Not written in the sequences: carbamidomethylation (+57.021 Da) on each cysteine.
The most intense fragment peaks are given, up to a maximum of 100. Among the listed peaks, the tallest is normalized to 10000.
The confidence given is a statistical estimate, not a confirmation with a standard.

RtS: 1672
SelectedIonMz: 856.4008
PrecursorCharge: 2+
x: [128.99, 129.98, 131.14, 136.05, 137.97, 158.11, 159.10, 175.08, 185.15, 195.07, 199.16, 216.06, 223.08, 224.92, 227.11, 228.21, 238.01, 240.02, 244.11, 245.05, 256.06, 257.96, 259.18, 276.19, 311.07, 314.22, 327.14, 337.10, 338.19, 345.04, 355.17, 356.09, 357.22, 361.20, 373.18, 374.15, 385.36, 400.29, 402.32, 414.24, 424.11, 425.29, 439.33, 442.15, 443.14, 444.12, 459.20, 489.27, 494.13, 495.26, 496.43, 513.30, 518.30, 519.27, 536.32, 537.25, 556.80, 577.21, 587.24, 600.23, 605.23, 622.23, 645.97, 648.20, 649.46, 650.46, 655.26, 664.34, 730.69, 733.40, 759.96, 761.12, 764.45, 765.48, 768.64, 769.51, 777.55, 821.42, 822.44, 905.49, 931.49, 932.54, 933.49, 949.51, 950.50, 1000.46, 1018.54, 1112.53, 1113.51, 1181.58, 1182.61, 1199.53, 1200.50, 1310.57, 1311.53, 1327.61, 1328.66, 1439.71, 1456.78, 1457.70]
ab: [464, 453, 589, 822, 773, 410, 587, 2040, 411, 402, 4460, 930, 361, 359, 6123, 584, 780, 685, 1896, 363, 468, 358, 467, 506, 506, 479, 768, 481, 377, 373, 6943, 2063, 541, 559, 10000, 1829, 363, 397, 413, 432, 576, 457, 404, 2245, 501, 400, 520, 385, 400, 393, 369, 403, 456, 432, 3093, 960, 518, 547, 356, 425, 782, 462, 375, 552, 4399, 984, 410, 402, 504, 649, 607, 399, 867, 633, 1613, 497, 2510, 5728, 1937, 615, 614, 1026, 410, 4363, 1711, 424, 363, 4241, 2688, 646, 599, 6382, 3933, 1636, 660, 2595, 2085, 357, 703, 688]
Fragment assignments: y1 +R (175.08), y2 +T (276.19), y3 +P (373.18), y4 +Y (536.32), y5 +L (649.46), y6 +D (764.45), y7 +G (821.42), y8 +Q (949.51), y9 +Y (1112.53), y9^2 (556.80), y10 +S (1199.53), y11 +Q (1327.61), y11^2 (664.34), y12 +E (1456.78), y13^2 +P (777.55), b2 +AS (159.10), b3 +P (256.06), b5 +EQ (513.30), b6 +S (600.23), y1-NH3 (158.11), y2-NH3 (259.18), y3-H2O (355.17), y4-H2O (518.30), y10-H2O (1181.58), y11-NH3 (1310.57), y12-NH3 (1439.71), y13-H2O^2 (768.64), b3-H2O (238.01), a2 (131.14), imm. Y (136.05), y3-H2O M+1 (356.09), y3 M+1 (374.15), y4 M+1 (537.25), y5 M+1 (650.46), y7 M+1 (822.44), y8 M+1 (950.50), y9 M+1 (1113.51), y10 M+1 (1200.50), y11 M+1 (1328.66), y12 M+1 (1457.70)
Proposed sequence: ASPEQSYQGDLYPTR - high
Mods: none | Precursor error: +1.2 ppm | Intensity explained: 66% | Bond coverage: 13 of 14 | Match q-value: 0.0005 | Precursor neutral mass: 1710.787 Da | Order not fixed by the main ion series: A1-S2

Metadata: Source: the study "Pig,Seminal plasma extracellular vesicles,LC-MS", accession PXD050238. Derived from Sus scrofa domesticus. Experimental condition: strain: Yorkshire; material: seminal plasma extracellular vesicles; extract: ultracentrifugation-isolated vesicles, urea lysis, FASP trypsin digest. Proteins were proteolysed with trypsin. Instrument used: Orbitrap Fusion. Fragmentation used: HCD. Fragment tolerance: 0.5 m/z.